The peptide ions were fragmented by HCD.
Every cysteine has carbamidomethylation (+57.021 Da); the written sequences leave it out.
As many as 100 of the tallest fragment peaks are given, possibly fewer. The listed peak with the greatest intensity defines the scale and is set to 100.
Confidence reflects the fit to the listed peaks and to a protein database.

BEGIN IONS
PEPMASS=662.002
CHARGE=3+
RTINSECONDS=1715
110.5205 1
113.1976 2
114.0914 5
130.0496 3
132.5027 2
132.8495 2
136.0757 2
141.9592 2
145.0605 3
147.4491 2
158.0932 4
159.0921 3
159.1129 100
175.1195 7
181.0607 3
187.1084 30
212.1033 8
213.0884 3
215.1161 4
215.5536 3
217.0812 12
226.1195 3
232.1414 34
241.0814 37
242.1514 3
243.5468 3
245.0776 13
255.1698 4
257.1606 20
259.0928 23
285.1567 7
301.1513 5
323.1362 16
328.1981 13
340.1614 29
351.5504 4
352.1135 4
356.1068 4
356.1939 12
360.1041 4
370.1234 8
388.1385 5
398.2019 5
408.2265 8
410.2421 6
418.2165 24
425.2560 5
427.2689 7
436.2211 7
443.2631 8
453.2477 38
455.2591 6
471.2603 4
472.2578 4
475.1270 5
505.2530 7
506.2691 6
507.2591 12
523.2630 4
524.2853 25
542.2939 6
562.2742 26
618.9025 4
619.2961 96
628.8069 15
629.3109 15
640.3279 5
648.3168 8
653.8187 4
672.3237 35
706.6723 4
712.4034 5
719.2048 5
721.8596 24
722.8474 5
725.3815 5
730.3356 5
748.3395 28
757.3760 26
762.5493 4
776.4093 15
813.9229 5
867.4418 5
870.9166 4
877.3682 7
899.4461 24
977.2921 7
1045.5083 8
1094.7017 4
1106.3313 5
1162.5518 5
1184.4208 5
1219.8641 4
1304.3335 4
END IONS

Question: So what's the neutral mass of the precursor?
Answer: The neutral mass is 1982.984 Da, from (m/z − 1.00728) × 3.

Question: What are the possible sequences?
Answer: SVGGGLAVSPNPGDKPM(ox)TQR (prob. 0.99)

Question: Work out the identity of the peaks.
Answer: 158.09 y1-NH3, 159.11 a2, 175.12 y1, 187.11 b2, 226.12 b3-H2O, 242.15 int GLA, 285.16 int GGGL, 301.15 b4, 340.16 b5-H2O, 398.20 int VSPN, 443.26 a6, 453.25 b6-H2O, 471.26 b6, 523.26 y9^2, 524.29 b7-H2O, 542.29 b7, 628.81 y11^2, 629.31 y11^2 iso1, 640.33 y12-CH4SO^2, 648.32 y5, 672.32 y12^2, 721.86 y13^2, 725.38 y14-CH4SO^2, 757.38 y14^2, 776.41 y6, 813.92 y15^2, 899.45 y18^2, 1045.51 y9

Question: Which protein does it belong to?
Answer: Membrane protein FAM174A (FAM174A, Q8TBP5), residues 104 to 123.

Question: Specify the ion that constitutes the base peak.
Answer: Peak at m/z 159.1129, assigned a2: the first 2 residues (SV), charge 1+, minus CO.

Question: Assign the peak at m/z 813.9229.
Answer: m/z 813.9229 corresponds to y15^2, i.e. the last 15 residues (LAVSPNPGDKPMTQR), charge 2+.